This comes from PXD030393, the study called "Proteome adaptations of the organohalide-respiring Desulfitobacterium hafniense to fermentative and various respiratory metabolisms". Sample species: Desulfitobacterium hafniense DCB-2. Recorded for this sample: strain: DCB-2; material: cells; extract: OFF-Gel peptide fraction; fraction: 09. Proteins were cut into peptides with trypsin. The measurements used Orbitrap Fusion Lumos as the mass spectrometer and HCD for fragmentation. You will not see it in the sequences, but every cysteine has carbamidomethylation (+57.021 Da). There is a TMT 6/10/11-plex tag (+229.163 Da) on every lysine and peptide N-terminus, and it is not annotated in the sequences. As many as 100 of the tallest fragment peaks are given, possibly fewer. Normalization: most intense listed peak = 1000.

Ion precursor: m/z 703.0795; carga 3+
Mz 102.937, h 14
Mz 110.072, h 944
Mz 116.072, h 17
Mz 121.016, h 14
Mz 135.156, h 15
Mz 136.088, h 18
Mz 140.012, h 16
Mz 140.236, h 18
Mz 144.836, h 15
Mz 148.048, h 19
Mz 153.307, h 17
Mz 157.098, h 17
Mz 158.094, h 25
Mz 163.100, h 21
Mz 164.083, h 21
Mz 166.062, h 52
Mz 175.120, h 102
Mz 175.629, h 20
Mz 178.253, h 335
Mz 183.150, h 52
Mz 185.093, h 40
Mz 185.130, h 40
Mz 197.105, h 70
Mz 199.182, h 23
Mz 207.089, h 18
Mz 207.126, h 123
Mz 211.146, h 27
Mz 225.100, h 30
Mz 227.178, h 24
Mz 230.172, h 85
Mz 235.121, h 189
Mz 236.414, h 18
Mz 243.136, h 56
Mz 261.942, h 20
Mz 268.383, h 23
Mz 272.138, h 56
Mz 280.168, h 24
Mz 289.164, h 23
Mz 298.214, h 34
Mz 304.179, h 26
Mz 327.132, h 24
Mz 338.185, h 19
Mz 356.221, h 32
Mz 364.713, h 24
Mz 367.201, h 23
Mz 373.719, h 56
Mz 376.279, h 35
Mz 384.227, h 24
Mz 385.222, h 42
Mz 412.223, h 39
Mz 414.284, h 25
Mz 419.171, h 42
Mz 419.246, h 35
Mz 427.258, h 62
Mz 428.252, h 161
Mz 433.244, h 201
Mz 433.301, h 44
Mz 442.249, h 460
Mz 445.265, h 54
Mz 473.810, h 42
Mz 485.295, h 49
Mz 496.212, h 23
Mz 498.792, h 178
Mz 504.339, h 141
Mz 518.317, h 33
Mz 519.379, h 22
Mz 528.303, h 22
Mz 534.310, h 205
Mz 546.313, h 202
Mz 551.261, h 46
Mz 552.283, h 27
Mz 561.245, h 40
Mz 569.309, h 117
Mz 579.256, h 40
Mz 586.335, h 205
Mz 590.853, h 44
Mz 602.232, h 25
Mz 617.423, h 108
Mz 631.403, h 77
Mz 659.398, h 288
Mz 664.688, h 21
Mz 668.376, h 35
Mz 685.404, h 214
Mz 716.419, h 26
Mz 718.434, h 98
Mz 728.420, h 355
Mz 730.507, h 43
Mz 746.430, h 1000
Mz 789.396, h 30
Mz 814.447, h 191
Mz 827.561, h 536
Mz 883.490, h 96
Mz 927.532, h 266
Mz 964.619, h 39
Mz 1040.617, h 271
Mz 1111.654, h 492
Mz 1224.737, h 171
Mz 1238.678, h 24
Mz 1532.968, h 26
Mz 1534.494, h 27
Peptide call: AGSTLSHIAIIEVPSLNR
How sure: very strong
Modified residues: only the fixed ones
Calculated mass: 2106.2000 Da
Precursor error: +7.9 ppm
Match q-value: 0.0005
From protein: Phosphate butyryltransferase (Dhaf_3543, B8FQA0)
Residues whose order the peaks leave open: A1-S3, P14-L16
Assigned peaks:
ion	m/z
H immonium	110.072
int PS-28	157.098
y1-17	158.094
y1	175.120
int PS	185.093
int IA	185.130
int SH-28	197.105
int II-28	199.182
int SH-18	207.089
int SH	225.100
int II	227.178
whole tag	230.172
int IE	243.136
y2-17	272.138
y2	289.164
int IAI	298.214
int LSH	338.185
int IIE	356.221
y3-17	385.222
int PSLN	412.223
b3-18	427.258
b7-18(2+)	433.244
b7(2+)	442.249
b3	445.265
b8(2+)	498.792
a4	518.317
b4-18	528.303
b9(2+)	534.310
b4	546.313
y5-17	569.309
y5	586.335
b10(2+)	590.853
a5	631.403
b5	659.398
y6-17	668.376
y6	685.404
a6	718.434
b6-18	728.420
b6	746.430
y7	814.447
b7	883.490
y8	927.532
y9	1040.617
y10	1111.654
y11	1224.737